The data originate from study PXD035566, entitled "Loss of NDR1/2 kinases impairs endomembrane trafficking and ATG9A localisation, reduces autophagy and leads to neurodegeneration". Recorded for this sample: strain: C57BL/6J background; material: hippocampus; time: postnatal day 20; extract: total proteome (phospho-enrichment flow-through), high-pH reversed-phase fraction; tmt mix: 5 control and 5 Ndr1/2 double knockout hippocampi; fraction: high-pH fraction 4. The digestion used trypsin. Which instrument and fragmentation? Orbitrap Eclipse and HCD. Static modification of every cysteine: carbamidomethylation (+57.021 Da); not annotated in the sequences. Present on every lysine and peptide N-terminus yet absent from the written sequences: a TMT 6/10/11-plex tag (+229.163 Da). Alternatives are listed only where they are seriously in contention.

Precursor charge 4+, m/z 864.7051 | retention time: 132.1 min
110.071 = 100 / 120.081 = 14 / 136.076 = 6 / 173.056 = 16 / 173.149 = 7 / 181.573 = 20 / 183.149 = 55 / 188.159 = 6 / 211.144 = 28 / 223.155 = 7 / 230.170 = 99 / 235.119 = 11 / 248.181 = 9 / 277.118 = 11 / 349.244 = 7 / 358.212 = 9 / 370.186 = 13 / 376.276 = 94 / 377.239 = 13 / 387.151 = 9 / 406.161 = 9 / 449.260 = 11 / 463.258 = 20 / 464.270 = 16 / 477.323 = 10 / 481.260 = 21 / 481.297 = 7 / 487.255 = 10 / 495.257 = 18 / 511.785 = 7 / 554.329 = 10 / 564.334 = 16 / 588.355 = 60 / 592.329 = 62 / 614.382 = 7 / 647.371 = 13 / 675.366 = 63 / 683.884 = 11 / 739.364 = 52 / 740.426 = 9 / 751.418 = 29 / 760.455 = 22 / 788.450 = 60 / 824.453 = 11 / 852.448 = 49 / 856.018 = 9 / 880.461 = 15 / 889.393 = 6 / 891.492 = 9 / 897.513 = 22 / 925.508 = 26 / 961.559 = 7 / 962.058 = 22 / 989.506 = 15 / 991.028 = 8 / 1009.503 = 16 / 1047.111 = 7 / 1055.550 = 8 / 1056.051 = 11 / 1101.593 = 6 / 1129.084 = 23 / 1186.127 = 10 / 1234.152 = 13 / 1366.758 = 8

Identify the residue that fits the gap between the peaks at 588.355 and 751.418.
The two peaks differ by 163.063; this matches tyrosine (Y), residue mass 163.063.

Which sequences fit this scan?
1) FSQM(ox)LHPIFEEASDVIKEEYPDK (99%)

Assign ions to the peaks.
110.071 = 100 immonium H / 120.081 = 14 immonium F / 136.076 = 6 immonium Y / 173.056 = 16 unknown / 173.149 = 7 unknown / 181.573 = 20 unknown / 183.149 = 55 internal PI-CO / 188.159 = 6 unknown / 211.144 = 28 internal PI / 223.155 = 7 unknown / 230.170 = 99 tag ion / 235.119 = 11 internal HP / 248.181 = 9 unknown / 277.118 = 11 internal FE / 349.244 = 7 a1 / 358.212 = 9 internal PIF / 370.186 = 13 unknown / 376.276 = 94 y1 / 377.239 = 13 b1 / 387.151 = 9 unknown / 406.161 = 9 internal FEE / 449.260 = 11 unknown / 463.258 = 20 unknown / 464.270 = 16 b2 / 477.323 = 10 unknown / 481.260 = 21 unknown / 481.297 = 7 unknown / 487.255 = 10 internal PIFE / 495.257 = 18 b6++ / 511.785 = 7 unknown / 554.329 = 10 unknown / 564.334 = 16 a3 / 588.355 = 60 y3 / 592.329 = 62 b3 / 614.382 = 7 unknown / 647.371 = 13 unknown / 675.366 = 63 y7-NH3++ / 683.884 = 11 y7++ / 739.364 = 52 b4 / 740.426 = 9 y8++ / 751.418 = 29 y4 / 760.455 = 22 unknown / 788.450 = 60 b5-CH4SO / 824.453 = 11 a5 / 852.448 = 49 b5 / 856.018 = 9 unknown / 880.461 = 15 y5 / 889.393 = 6 unknown / 891.492 = 9 unknown / 897.513 = 22 unknown / 925.508 = 26 b6-CH4SO / 961.559 = 7 unknown / 962.058 = 22 unknown / 989.506 = 15 b6 / 991.028 = 8 y13++ / 1009.503 = 16 y6 / 1047.111 = 7 unknown / 1055.550 = 8 y14++ / 1056.051 = 11 y14++ 13C / 1101.593 = 6 unknown / 1129.084 = 23 y15++ / 1186.127 = 10 unknown / 1234.152 = 13 y17++ / 1366.758 = 8 y7

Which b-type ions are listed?
b1, b2, b3, b4, b5 and b6.

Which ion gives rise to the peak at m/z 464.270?
The identity of the m/z 464.270 peak is b2: the first 2 residues (FS), charge 1+.

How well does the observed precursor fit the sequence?
-0.8 ppm, based on a calculated m/z of 864.7058.

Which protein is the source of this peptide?
Endoplasmic reticulum resident protein 44 (Erp44, Q9D1Q6), residues 60 to 82.